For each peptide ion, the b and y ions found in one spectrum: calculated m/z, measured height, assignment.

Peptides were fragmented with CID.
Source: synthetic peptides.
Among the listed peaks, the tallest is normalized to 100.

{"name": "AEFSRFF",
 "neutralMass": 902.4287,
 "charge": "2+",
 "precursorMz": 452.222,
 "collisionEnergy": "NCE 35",
 "mz": [166.086, 201.087, 313.155, 348.155, 352.182, 369.682, 416.703, 435.187, 469.256, 556.288, 591.289, 703.356, 738.357],
 "y": [6, 42, 5, 7, 12, 2, 3, 5, 4, 21, 5, 100, 12],
 "ion": ["y1", "b2", "y2", "b3", "y5(2+)", "b6(2+)", "y6(2+)", "b4", "y3", "y4", "b5", "y5", "b6"]}

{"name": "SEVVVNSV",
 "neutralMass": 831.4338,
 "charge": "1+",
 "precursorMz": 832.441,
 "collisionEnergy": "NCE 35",
 "mz": [316.150, 319.161, 415.219, 418.230, 514.287, 517.298, 616.366, 628.330, 715.362, 745.409],
 "y": [26, 3, 57, 23, 96, 21, 27, 50, 100, 3],
 "ion": ["b3", "y3", "b4", "y4", "b5", "y5", "y6", "b6", "b7", "y7"]}

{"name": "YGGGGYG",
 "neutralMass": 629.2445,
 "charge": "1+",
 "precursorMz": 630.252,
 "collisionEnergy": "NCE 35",
 "mz": [239.103, 278.114, 296.124, 335.135, 353.146, 392.156, 410.167, 467.188, 555.220],
 "y": [2, 2, 1, 9, 3, 26, 8, 3, 100],
 "ion": ["y2", "b3", "y3", "b4", "y4", "b5", "y5", "y6", "b6"]}

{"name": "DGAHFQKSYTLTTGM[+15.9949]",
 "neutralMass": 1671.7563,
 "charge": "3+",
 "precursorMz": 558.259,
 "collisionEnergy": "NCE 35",
 "mz": [166.053, 223.075, 324.122, 425.170, 509.250, 517.738, 538.254, 568.262, 624.804, 639.302, 656.279, 675.328, 725.852, 754.362],
 "y": [10, 13, 13, 13, 10, 10, 61, 10, 23, 6, 6, 48, 39, 100],
 "ion": ["y1", "y2", "y3", "y4", "y9(2+)", "b9(2+)", "y5", "b10(2+)", "b11(2+)", "y6", "b6", "b12(2+)", "b13(2+)", "b14(2+)"]}

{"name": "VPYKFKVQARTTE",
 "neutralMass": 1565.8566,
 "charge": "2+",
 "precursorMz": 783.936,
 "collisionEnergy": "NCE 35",
 "mz": [360.192, 466.762, 488.287, 506.257, 531.311, 540.296, 577.294, 604.343, 609.361, 635.355, 659.885, 685.875, 705.353, 710.409, 734.401, 763.450, 804.421, 862.519, 932.516, 990.577, 1061.614, 1079.584, 1207.679, 1370.743],
 "y": [6, 2, 14, 9, 2, 3, 17, 36, 13, 15, 7, 32, 36, 21, 100, 16, 58, 10, 61, 8, 8, 89, 21, 13],
 "ion": ["b3", "y8(2+)", "b4", "y4", "b9(2+)", "y9(2+)", "y5", "y10(2+)", "b10(2+)", "b5", "b11(2+)", "y11(2+)", "y6", "b12(2+)", "y12(2+)", "b6", "y7", "b7", "y8", "b8", "b9", "y9", "y10", "y11"]}

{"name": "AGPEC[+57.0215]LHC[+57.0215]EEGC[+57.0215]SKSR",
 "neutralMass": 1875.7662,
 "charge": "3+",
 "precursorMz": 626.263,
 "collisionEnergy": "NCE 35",
 "mz": [262.151, 347.669, 412.190, 477.278, 515.192, 527.708, 556.727, 592.229, 620.740, 637.309, 681.798, 694.330, 761.813, 765.335, 823.373, 826.335, 874.861, 903.372, 952.415, 1054.408, 1183.451],
 "y": [11, 21, 11, 16, 5, 11, 37, 68, 42, 11, 21, 21, 100, 11, 11, 37, 79, 11, 11, 11, 5],
 "ion": ["y2", "y6(2+)", "y7(2+)", "y4", "b5", "b9(2+)", "y9(2+)", "b10(2+)", "b11(2+)", "y5", "y11(2+)", "y6", "y12(2+)", "b7", "y7", "y13(2+)", "y14(2+)", "y15(2+)", "y8", "b9", "b10"]}

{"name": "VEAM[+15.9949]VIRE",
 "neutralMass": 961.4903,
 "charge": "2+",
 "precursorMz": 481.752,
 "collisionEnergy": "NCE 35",
 "mz": [148.060, 229.118, 300.155, 304.162, 332.178, 367.697, 408.226, 417.246, 432.218, 447.191, 516.314, 546.259, 659.343, 663.349, 734.387, 815.444, 863.429],
 "y": [3, 41, 8, 42, 3, 29, 39, 31, 5, 11, 15, 11, 21, 15, 100, 11, 5],
 "ion": ["y1", "b2", "b3", "y2", "y5(2+)", "y6(2+)", "b7(2+)", "y3", "y7(2+)", "b4", "y4", "b5", "b6", "y5", "y6", "b7", "y7"]}

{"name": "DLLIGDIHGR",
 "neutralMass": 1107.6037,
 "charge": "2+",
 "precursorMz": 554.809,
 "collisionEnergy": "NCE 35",
 "mz": [229.118, 232.140, 327.670, 342.202, 369.199, 384.212, 440.754, 455.286, 482.283, 497.296, 512.308, 597.310, 627.335, 654.332, 740.419, 767.416, 877.478, 880.500, 934.499],
 "y": [27, 6, 3, 47, 9, 14, 43, 11, 14, 10, 4, 11, 4, 100, 3, 54, 7, 9, 2],
 "ion": ["b2", "y2", "y6(2+)", "b3", "y3", "y7(2+)", "y8(2+)", "b4", "y4", "y9(2+)", "b5", "y5", "b6", "y6", "b7", "y7", "b8", "y8", "b9"]}

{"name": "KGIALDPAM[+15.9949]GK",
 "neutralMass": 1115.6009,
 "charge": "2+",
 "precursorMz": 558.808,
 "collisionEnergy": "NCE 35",
 "mz": [186.124, 204.134, 242.168, 299.208, 351.170, 370.245, 457.244, 466.250, 483.329, 485.755, 494.760, 519.260, 598.356, 634.286, 695.409, 747.371, 766.446, 818.408, 913.481, 931.492, 970.503, 988.513],
 "y": [1, 3, 3, 4, 3, 6, 3, 4, 10, 4, 4, 100, 93, 12, 1, 10, 4, 12, 6, 4, 6, 20],
 "ion": ["b2", "y2", "b5(2+)", "b3", "y3", "b4", "b9(2+)", "y9(2+)", "b5", "b10(2+)", "y10(2+)", "y5", "b6", "y6", "b7", "y7", "b8", "y8", "b9", "y9", "b10", "y10"]}

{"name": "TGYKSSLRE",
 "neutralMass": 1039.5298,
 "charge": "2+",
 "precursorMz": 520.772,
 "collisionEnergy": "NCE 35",
 "mz": [159.076, 296.158, 304.162, 322.140, 360.206, 369.195, 417.246, 441.738, 447.246, 450.235, 470.248, 504.278, 537.267, 591.310, 624.299, 719.405, 737.383, 882.468],
 "y": [2, 2, 4, 7, 11, 1, 7, 26, 31, 14, 25, 30, 4, 100, 3, 34, 5, 4],
 "ion": ["b2", "y5(2+)", "y2", "b3", "y6(2+)", "b7(2+)", "y3", "y7(2+)", "b8(2+)", "b4", "y8(2+)", "y4", "b5", "y5", "b6", "y6", "b7", "y7"]}

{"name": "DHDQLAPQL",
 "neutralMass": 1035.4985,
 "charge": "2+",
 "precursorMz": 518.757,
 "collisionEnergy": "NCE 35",
 "mz": [260.160, 340.654, 357.213, 428.250, 453.209, 496.179, 609.263, 680.300, 777.353, 905.411],
 "y": [1, 5, 85, 9, 19, 2, 11, 100, 2, 5],
 "ion": ["y2", "b6(2+)", "y3", "y4", "b8(2+)", "b4", "b5", "b6", "b7", "b8"]}

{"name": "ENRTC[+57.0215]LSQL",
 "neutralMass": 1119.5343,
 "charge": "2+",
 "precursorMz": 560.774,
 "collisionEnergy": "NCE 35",
 "mz": [244.093, 260.160, 331.140, 347.193, 387.682, 400.194, 431.198, 439.232, 460.277, 495.227, 496.253, 501.242, 620.307, 661.272, 721.355, 774.356, 861.388, 877.456, 989.447, 991.499],
 "y": [14, 17, 4, 43, 2, 13, 8, 5, 11, 100, 45, 8, 7, 13, 10, 52, 30, 5, 5, 1],
 "ion": ["b2", "y2", "b5(2+)", "y3", "b6(2+)", "b3", "b7(2+)", "y7(2+)", "y4", "b8(2+)", "y8(2+)", "b4", "y5", "b5", "y6", "b6", "b7", "y7", "b8", "y8"]}

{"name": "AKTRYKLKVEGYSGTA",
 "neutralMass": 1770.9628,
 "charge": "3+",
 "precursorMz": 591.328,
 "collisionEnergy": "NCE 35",
 "mz": [191.103, 374.727, 431.269, 495.316, 544.851, 609.372, 637.883, 719.414, 748.446, 762.930, 783.352, 786.923, 791.441, 841.965, 850.970, 861.531],
 "y": [4, 4, 6, 23, 12, 12, 2, 44, 6, 100, 2, 6, 58, 50, 8, 4],
 "ion": ["y2", "b6(2+)", "b7(2+)", "b8(2+)", "b9(2+)", "b10(2+)", "b11(2+)", "b12(2+)", "b6", "b13(2+)", "y8", "y14(2+)", "b14(2+)", "b15(2+)", "y15(2+)", "b7"]}